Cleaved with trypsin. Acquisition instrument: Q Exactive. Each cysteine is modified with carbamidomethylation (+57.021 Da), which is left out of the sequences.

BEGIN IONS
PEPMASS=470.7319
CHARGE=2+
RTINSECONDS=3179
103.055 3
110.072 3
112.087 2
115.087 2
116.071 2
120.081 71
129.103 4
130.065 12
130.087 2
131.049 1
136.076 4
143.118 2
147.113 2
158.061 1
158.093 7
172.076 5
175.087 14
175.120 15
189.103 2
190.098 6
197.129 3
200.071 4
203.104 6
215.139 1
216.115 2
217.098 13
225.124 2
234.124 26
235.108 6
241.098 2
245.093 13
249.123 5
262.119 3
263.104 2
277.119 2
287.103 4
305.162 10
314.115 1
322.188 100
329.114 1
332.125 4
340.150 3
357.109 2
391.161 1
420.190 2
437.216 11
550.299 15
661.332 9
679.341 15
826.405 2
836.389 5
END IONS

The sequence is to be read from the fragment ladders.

The precursor, m/z 470.7319 with charge state 2+, has neutral mass 939.449 Da.

Reading from the C-terminal end, the y series starts at water plus a proton (19.018):
y1 175.120: +156.102 = R
y2 322.188: +147.068 = F
y3 437.216: +115.028 = D
y4 550.299: +113.083 = L/I
y5 679.341: +129.042 = E
y6 826.405: +147.064 = F
Delta mass, final y ion to intact peptide (MH+): 114.05 = N

We read the b series from the N-terminus, starting from a proton (1.007):
b2 262.119: +261.112 = a gap that fits F + N (order open)
b3 391.161: +129.042 = E

The peptide that matches is NFELDFR, with a calculated mass of 939.445 Da. Telling L from I takes more than these masses.

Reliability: almost certain
What each peak is:
mz,ion
175.120,y1 +R
322.188,y2 +F
437.216,y3 +D
550.299,y4 +L
679.341,y5 +E
826.405,y6 +F
262.119,b2 +NF
391.161,b3 +E
158.093,y1-NH3
305.162,y2-NH3
420.190,y3-NH3
661.332,y5-H2O
245.093,b2-NH3
234.124,a2
235.108,int. DF-CO
249.123,int. FE-CO
263.104,int. DF
277.119,int. FE
112.087,imm. R-NH3
120.081,imm. F